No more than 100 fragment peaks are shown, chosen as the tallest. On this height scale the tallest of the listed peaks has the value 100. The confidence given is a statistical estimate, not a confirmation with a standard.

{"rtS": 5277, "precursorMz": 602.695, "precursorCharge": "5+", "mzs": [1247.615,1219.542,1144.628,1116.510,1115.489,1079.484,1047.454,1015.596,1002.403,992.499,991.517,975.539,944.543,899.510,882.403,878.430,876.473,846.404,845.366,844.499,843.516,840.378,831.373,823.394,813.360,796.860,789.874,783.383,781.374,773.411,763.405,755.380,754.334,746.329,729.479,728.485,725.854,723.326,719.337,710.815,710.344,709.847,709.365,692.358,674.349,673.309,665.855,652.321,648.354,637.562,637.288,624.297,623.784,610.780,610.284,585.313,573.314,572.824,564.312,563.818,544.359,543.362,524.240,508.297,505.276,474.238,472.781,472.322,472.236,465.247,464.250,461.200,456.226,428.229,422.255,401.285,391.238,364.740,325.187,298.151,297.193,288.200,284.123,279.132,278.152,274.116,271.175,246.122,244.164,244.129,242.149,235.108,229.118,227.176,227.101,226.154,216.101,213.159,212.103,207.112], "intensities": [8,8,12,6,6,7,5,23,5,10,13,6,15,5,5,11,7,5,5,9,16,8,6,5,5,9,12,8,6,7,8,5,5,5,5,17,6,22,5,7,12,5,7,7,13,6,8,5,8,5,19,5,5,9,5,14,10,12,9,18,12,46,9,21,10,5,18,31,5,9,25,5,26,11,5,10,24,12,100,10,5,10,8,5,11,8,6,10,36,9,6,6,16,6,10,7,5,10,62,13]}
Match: TAAYGHFGREEPEFSWEATDK[Carbamidomethyl]AAILR
Assignment confidence: strong, 90%
Other contenders: nothing close
PTMs: carbamidomethylation on K21 | Formula: C135H197N37O42 | Calculated monoisotopic mass: 3008.4417 Da | Cleavages seen: 14 of 25 | From protein: S-adenosylmethionine synthase (metK, Q1LS34) | Position in protein: 357-382 | Order taken from the database: T1-A3, Y4-E11, P12-E13, L25-R26
Fragment ions: {"288.200": "y2", "401.285": "y3", "472.322": "y4", "543.362": "y5", "728.485": "y6", "364.740": "y6^2+", "843.516": "y7", "422.255": "y7^2+", "944.543": "y8", "472.781": "y8^2+", "1015.596": "y9", "508.297": "y9^2+", "1144.628": "y10", "572.824": "y10^2+", "665.855": "y11^2+", "709.365": "y12^2+", "244.129": "b3", "1219.542": "b11", "610.284": "b11^2+", "723.326": "b13^2+", "796.860": "b14^2+", "840.378": "b15^2+", "271.175": "y2-17", "563.818": "y10-18^2+", "564.312": "y10-17^2+", "472.236": "b9-18^2+", "831.373": "b15-18^2+", "461.200": "int(PEFS)"}

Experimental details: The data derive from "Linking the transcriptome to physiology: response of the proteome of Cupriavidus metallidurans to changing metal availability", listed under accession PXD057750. The origin of the sample is Cupriavidus metallidurans CH34. The proteins were cleaved with trypsin. Note that the data were acquired on Orbitrap Exploris 480 with HCD fragmentation.